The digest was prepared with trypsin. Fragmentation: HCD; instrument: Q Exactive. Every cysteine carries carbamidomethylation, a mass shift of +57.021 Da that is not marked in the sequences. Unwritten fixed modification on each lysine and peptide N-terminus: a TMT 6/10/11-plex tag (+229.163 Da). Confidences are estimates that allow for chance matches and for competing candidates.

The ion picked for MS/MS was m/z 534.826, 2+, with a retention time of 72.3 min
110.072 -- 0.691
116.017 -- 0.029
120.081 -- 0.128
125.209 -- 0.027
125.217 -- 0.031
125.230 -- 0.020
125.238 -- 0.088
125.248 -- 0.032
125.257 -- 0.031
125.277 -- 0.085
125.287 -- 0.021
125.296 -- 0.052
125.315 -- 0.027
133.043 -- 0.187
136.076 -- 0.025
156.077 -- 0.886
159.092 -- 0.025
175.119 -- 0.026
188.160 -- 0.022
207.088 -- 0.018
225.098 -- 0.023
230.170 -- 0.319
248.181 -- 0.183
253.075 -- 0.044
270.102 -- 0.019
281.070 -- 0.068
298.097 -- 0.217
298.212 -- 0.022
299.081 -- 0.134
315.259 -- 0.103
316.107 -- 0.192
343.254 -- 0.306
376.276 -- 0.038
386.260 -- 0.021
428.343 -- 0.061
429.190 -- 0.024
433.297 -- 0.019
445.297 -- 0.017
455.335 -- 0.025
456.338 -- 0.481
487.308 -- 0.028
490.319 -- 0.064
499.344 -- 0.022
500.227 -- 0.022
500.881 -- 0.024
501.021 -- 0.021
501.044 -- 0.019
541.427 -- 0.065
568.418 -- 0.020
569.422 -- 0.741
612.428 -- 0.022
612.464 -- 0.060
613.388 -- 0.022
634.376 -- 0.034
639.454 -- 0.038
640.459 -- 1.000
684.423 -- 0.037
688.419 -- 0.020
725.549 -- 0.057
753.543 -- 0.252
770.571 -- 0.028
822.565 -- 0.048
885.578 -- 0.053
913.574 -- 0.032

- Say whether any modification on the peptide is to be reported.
  Negative.

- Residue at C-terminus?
  H (histidine).

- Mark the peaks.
  156.077 = y1 +H, 316.107 = y2 +C, 429.190 = y3 +L, 500.227 = y4 +A, 343.254 = b1 +L, 456.338 = b2 +L, 569.422 = b3 +L, 640.459 = b4 +A, 753.543 = b5 +L, 913.574 = b6 +C, 298.097 = y2-H2O, 315.259 = a1, 428.343 = a2, 541.427 = a3, 612.464 = a4, 725.549 = a5, 885.578 = a6, 298.212 = internal LLA, 110.072 = immonium H, 133.043 = immonium C(cam), 230.170 = tag ion

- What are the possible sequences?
  LLLALCH
P(correct): 99%
Other contenders: none found